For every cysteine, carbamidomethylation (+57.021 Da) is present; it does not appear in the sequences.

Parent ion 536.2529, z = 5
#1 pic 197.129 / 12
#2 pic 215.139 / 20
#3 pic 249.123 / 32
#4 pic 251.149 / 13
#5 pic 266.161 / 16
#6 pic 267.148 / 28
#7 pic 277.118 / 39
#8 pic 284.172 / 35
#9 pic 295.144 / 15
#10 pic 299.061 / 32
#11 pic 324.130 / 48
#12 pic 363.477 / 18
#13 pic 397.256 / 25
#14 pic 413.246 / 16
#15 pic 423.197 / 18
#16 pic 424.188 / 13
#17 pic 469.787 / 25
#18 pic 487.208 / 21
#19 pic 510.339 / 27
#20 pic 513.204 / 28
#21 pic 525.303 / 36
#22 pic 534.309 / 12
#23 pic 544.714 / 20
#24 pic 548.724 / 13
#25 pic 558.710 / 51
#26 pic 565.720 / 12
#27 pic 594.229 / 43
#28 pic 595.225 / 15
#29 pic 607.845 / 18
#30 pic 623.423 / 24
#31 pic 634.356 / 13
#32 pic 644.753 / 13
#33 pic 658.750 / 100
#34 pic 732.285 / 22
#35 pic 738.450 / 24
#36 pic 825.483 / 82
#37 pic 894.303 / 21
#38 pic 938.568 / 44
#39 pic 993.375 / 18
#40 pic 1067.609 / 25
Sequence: DAHVCGRCCAEFFELSDLLLHK, high
Modifications: only the fixed ones
Formula: C115H177N33O35S3
Calculated monoisotopic mass: 2676.2247 Da
Precursor error: +1.3 ppm
Intensity explained: 76%
Backbone bonds with an ion: 14 of 21
Protein: Sal-like protein 1 (SALL1, Q9NSC2)
Organism: Homo sapiens
Precursor neutral mass: 2676.228 Da
Stretches of unproven order: D1-H3, C5-C9, H21-K22
Labelled peaks:
#1 pic 197.129 / 12 = ?
#2 pic 215.139 / 20 = ?
#3 pic 249.123 / 32 = internal-EF-CO
#4 pic 251.149 / 13 = internal-LH
#5 pic 266.161 / 16 = y_2-H2O
#6 pic 267.148 / 28 = y_2-NH3
#7 pic 277.118 / 39 = internal-EF
#8 pic 284.172 / 35 = y_2
#9 pic 295.144 / 15 = internal-FF
#10 pic 299.061 / 32 = ?
#11 pic 324.130 / 48 = b_3
#12 pic 363.477 / 18 = ?
#13 pic 397.256 / 25 = y_3
#14 pic 413.246 / 16 = y_7^2
#15 pic 423.197 / 18 = b_4
#16 pic 424.188 / 13 = internal-EFF
#17 pic 469.787 / 25 = y_8^2
#18 pic 487.208 / 21 = ?
#19 pic 510.339 / 27 = y_4
#20 pic 513.204 / 28 = ?
#21 pic 525.303 / 36 = y_9-H2O^2
#22 pic 534.309 / 12 = y_9^2
#23 pic 544.714 / 20 = ?
#24 pic 548.724 / 13 = ?
#25 pic 558.710 / 51 = b_9^2
#26 pic 565.720 / 12 = ?
#27 pic 594.229 / 43 = b_10^2
#28 pic 595.225 / 15 = ?
#29 pic 607.845 / 18 = y_10^2
#30 pic 623.423 / 24 = y_5
#31 pic 634.356 / 13 = ?
#32 pic 644.753 / 13 = ?
#33 pic 658.750 / 100 = b_11^2
#34 pic 732.285 / 22 = b_12^2
#35 pic 738.450 / 24 = y_6
#36 pic 825.483 / 82 = y_7
#37 pic 894.303 / 21 = ?
#38 pic 938.568 / 44 = y_8
#39 pic 993.375 / 18 = ?
#40 pic 1067.609 / 25 = y_9

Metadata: The sample comes from Homo sapiens. Sample conditions: strain: U2OS; treatment: hydroxyurea; time: 24 h; extract: His10-SUMO-2 conjugate purification (denaturing). Cleaved with trypsin. Fragmentation type: HCD.